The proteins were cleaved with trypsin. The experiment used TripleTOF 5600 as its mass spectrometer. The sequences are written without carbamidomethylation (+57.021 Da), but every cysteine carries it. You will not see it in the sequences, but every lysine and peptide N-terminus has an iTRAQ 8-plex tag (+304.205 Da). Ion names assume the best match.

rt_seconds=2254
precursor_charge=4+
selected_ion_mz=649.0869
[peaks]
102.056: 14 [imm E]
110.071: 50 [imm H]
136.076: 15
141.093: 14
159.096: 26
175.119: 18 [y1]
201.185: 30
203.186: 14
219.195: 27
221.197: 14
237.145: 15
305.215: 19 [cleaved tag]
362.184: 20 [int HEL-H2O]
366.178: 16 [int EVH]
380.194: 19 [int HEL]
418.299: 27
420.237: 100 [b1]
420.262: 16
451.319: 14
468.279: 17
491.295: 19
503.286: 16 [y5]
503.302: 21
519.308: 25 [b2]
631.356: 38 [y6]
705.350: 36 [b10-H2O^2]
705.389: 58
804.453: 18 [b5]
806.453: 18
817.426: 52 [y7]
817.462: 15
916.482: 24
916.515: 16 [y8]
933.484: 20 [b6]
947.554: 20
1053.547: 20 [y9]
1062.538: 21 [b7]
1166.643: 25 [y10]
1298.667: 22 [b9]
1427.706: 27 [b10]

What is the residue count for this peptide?
Residues: 20.

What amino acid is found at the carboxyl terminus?
R, arginine.

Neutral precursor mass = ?
Take the m/z, subtract 1.00728, multiply what remains by 4, and you get 2592.318 Da.

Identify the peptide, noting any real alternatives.
DVEGVEEVHELHVWQLAGSR
Confidence: almost certain, 99%

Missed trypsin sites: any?
Zero missed sites.